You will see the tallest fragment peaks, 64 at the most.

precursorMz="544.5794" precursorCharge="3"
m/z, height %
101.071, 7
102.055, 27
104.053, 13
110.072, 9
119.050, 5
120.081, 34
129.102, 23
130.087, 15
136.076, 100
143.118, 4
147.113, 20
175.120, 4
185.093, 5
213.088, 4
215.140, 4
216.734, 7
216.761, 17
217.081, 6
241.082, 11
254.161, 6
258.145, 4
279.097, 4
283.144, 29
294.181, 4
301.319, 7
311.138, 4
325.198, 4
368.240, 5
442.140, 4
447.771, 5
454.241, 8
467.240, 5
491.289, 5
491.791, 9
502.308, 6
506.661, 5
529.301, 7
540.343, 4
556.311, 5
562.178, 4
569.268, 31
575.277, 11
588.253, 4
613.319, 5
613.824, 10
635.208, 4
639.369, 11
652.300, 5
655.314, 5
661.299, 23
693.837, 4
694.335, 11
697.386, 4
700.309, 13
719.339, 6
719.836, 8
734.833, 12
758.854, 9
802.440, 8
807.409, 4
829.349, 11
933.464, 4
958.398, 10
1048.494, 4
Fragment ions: {"147.113": "y(1)+ +K", "502.308": "y(4)+ +RAQ", "639.369": "y(5)+ +H", "802.440": "y(6)+ +Y", "933.464": "y(7)+ +M", "467.240": "y(7)++", "1048.494": "y(8)+ +D", "575.277": "y(9)++ +T", "661.299": "y(11)++ +GD", "734.833": "y(12)++ +F", "311.138": "b(2)+ +YF", "129.102": "y(1)-H2O+", "130.087": "y(1)-NH3+", "258.145": "y(2)-NH3+", "652.300": "y(11)-H2O++", "283.144": "a(2)+", "217.081": "int. DT", "101.071": "immonium Q", "104.053": "immonium M", "110.072": "immonium H", "120.081": "immonium F", "136.076": "immonium Y"}
Matches:
#1 YFGDTDMYHRAQK | 0.99
Elemental formula: C72H102N20O22S | Backbone bonds with an ion: 9 of 12 | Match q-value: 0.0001 | Protein match: DnaJ homolog subfamily B member 12 (Dnajb12, Q9QYI4) | Precursor neutral mass: 1630.716 Da | Order not fixed by the main ion series: G3-D4, R10-Q12

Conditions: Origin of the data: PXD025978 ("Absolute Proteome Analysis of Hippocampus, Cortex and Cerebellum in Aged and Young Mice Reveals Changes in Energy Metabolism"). Sample source (organism): Mus musculus. Recorded for this sample: strain: C57BL/10J; extract: SDS lysate, MED FASP LysC and trypsin digest. Peptides were generated by digestion with trypsin. Data were collected with HCD fragmentation on Q Exactive HF.